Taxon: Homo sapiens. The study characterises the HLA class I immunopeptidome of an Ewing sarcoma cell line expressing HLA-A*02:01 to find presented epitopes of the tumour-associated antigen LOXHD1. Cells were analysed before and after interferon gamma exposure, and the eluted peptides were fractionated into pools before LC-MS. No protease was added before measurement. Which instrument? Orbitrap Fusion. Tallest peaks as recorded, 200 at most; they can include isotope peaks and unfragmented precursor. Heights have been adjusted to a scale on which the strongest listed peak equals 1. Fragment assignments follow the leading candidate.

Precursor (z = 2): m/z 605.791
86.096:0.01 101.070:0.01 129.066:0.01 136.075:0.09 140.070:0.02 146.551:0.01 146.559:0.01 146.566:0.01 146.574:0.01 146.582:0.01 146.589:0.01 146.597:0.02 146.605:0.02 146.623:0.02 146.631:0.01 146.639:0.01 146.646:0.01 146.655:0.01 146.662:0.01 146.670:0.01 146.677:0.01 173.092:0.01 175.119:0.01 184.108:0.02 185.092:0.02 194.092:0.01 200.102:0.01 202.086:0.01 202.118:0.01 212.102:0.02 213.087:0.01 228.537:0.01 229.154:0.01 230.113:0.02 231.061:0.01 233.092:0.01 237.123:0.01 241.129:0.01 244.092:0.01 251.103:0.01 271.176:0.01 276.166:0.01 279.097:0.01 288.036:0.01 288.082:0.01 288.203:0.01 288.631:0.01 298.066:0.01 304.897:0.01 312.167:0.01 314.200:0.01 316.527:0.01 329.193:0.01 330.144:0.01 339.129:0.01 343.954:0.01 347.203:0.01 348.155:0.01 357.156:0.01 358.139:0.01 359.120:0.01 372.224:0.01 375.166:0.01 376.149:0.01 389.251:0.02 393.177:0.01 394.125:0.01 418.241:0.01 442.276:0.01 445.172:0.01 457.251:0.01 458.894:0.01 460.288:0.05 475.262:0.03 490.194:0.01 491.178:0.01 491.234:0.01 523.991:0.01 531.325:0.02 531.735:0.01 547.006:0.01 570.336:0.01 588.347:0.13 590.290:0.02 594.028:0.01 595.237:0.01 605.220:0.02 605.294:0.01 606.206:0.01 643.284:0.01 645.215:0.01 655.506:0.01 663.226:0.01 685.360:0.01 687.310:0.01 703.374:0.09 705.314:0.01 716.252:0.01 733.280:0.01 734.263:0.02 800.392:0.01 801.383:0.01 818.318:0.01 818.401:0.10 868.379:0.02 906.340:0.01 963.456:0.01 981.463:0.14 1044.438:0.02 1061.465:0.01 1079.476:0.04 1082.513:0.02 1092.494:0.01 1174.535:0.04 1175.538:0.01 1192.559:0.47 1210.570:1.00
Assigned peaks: imm(L/I) 86.096 | a1 101.070 | imm(Y) 136.075 | int GAA 200.102 | a2 202.118 | b2-H2O 212.102 | b2-NH3 213.087 | b2 230.113 | int DGA 244.092 | y2-NH3 271.176 | int DDG 288.082 | y2 288.203 | int ATR 329.193 | int DDGA 359.120 | y3-NH3 372.224 | b3-H2O 375.166 | b3-NH3 376.149 | y3 389.251 | b3 393.177 | int YDD 394.125 | y4-H2O 442.276 | y4 460.288 | b4-H2O 490.194 | b4-NH3 491.178 | y9++ 491.234 | y5 531.325 | y6-H2O 570.336 | y6 588.347 | b6-NH3 663.226 | y7-H2O 685.360 | y7 703.374 | b7-H2O 733.280 | b7-NH3 734.263 | y8-H2O 800.392 | y8 818.401 | b9-NH3 906.340 | y9-H2O 963.456 | y9 981.463 | b10-H2O 1061.465 | b10 1079.476 | y10 1082.513 | precursor 1210.570
Call: QTYDDGAATRL
Estimated confidence: 99%
Intensity explained: 66%; Protein: Zinc finger CCCH domain-containing protein 14 (ZC3H14, Q6PJT7); Position in protein: 145-155; Neutral mass: 1209.567 Da